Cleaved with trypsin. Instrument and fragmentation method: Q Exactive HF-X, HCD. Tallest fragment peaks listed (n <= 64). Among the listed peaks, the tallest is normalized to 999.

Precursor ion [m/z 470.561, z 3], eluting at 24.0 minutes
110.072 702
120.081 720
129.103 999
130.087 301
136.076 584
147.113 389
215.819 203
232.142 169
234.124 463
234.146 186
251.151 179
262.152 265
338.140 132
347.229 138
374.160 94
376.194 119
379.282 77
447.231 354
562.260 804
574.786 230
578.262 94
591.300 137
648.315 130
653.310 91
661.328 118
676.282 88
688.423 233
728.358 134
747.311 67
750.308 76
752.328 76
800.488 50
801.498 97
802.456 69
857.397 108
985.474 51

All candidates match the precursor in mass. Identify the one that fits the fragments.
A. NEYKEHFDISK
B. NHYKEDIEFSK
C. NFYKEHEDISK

NFYKEHEDISK, candidate C. Number of matched b and y ions: 4 for A, 3 for B and 8 for C.

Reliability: 99%
Peak identities:
147.113 y1
234.146 y2
347.229 y3
591.300 y5
728.358 y6
857.397 y7
574.786 y9++
648.315 y10++
129.103 y1-H2O
130.087 y1-NH3
234.124 a2
110.072 immonium H
120.081 immonium F
136.076 immonium Y